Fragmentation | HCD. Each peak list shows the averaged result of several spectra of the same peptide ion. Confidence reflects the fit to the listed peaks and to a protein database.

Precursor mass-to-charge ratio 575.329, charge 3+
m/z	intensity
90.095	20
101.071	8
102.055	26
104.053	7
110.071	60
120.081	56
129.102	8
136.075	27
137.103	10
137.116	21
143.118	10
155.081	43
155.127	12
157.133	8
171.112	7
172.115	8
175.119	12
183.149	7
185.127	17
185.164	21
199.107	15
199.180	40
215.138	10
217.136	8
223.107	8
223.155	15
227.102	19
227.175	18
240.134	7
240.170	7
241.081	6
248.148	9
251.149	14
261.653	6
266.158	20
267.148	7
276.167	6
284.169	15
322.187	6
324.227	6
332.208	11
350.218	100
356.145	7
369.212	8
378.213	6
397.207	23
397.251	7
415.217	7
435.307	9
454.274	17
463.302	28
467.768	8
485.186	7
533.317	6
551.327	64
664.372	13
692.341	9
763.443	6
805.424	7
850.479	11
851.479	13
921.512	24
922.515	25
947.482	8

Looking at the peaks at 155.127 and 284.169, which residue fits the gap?
It works out to 129.042, which fits glutamate (E) (residue mass 129.043).

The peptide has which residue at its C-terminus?
K (lysine).

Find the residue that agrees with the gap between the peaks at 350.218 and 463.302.
Taking the difference yields 113.084, in agreement with leucine or isoleucine (L/I), residue mass 113.084.

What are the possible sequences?
  LVHIPEEELLPGLEK(+8.01): almost certain, 99%

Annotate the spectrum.
102.055 -> imm E, 110.071 -> imm H, 137.116 -> y1-H2O, 155.127 -> y1, 185.164 -> a2, 266.158 -> y2-H2O, 276.167 -> y5²⁺, 284.169 -> y2, 324.227 -> internal LLP, 332.208 -> b3-H2O, 350.218 -> b3, 356.145 -> internal PEE, 397.207 -> internal PGLE, 397.251 -> y3, 435.307 -> a4, 454.274 -> y4, 463.302 -> b4, 485.186 -> internal PEEE, 533.317 -> y5-H2O, 551.327 -> y5, 947.482 -> b8

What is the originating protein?
Cytoskeleton protein RodZ (rodZ, P27434), residues 71 to 85.